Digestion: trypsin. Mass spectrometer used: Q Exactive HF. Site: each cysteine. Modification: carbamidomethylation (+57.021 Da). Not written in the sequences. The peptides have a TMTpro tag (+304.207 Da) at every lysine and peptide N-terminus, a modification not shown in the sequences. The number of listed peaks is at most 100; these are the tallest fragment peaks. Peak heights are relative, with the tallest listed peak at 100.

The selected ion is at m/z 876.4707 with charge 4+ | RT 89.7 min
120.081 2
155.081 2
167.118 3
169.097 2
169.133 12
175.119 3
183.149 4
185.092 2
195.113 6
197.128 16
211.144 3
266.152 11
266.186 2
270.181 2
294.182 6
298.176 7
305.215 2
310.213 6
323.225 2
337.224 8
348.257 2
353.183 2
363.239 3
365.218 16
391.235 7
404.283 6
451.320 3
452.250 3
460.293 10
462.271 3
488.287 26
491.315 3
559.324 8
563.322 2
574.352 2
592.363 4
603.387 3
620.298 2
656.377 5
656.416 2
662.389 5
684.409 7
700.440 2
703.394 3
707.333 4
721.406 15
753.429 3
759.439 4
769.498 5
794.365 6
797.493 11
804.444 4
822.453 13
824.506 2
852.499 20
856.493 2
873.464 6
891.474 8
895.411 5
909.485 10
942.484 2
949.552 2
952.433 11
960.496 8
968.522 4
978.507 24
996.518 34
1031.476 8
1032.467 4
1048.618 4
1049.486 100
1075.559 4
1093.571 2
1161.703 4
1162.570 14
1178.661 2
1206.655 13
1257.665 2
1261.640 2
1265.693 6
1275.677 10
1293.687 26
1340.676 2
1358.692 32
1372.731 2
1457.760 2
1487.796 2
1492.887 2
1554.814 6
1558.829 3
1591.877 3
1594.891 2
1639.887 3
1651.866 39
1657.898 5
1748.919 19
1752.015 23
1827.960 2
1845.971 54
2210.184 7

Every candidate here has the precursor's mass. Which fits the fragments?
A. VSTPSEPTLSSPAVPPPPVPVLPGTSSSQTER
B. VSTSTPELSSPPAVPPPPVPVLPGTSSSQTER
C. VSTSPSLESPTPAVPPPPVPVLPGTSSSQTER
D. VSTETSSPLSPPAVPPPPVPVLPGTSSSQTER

D - VSTETSSPLSPPAVPPPPVPVLPGTSSSQTER. b and y ions that find a matching peak: 21 for A, 24 for B, 21 for C and 29 for D.

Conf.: near certain, 99%
Fragment assignments: y1 175.119 | y5 620.298 | y6 707.333 | y7 794.365 | y8 895.411 | y9 952.433 | y10 1049.486 | y11 1162.570 | y12 1261.640 | y13 1358.692 | y14 1457.760 | y15 1554.814 | y16 1651.866 | y17 1748.919 | y18 1845.971 | y22 2210.184 | b1 404.283 | b2 491.315 | b3 592.363 | b4 721.406 | b5 822.453 | b6 909.485 | b7 996.518 | b8 1093.571 | b9 1206.655 | b10 1293.687 | b12 1487.796 | b13 1558.829 | b14 1657.898 | y10-H2O 1031.476 | y10-NH3 1032.467 | y13-H2O 1340.676 | y18-H2O 1827.960 | b3-H2O 574.352 | b4-H2O 703.394 | b5-H2O 804.444 | b6-H2O 891.474 | b7-H2O 978.507 | b8-H2O 1075.559 | b10-H2O 1275.677 | b11-H2O 1372.731 | b14-H2O 1639.887 | a7 968.522 | a9 1178.661 | a10 1265.693 | int. PG 155.081 | int. PP-CO 167.118 | int. PA 169.097 | int. VP-CO 169.133 | int. PL-CO 183.149 | int. SP 185.092 | int. PP 195.113 | int. VP 197.128 | int. PL 211.144 | int. PPA 266.152 | int. VPP 294.182 | int. SPL 298.176 | int. PVL 310.213 | int. SPPA 353.183 | int. PPAV 365.218 | int. VPPP 391.235 | int. PPAVP 462.271 | int. PPPPV 488.287 | int. PPAVPP 559.324 | int. PLSPPA 563.322 | int. PPVPVL 603.387 | tag ion 305.215